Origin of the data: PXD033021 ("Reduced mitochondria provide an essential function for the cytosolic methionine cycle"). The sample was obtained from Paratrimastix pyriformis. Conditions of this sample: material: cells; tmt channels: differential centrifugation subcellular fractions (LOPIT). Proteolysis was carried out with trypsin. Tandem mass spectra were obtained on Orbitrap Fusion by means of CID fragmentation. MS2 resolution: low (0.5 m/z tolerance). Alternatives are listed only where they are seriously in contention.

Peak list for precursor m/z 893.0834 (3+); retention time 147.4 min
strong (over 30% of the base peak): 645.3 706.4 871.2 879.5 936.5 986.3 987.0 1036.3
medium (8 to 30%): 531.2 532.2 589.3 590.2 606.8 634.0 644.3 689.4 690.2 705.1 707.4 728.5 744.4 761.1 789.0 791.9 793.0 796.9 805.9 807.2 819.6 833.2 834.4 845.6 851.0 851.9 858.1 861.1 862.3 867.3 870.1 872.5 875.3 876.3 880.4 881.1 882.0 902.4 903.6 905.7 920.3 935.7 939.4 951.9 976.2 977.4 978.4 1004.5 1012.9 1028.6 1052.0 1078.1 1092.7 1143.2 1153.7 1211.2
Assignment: NDYTLVTIGDDGFLTLM(+15.99)SADNETR
Certainty: firm, 99%
Molecular formula: C113H177N29O44S; Precursor error: +2.2 ppm; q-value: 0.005; Protein: Eukaryotic translation initiation factor 5A (PAPYR_5314, A0ABQ8UHU4); Taxon: Paratrimastix pyriformis
Interpreted peaks: 589.3 [b5-H2O]; 689.4 [b6-NH3]; 706.4 [b6 or b13^2]; 851.0 [y15^2]; 870.1 [b16^2]; 879.5 [y16^2]; 939.4 [y8]; 977.4 [b9]; 978.4 [b9 iso1]; 986.3 [y18^2]; 1036.3 [y19^2]; 1092.7 [y20^2 or b10]; 1143.2 [y21^2]; 1153.7 [y10]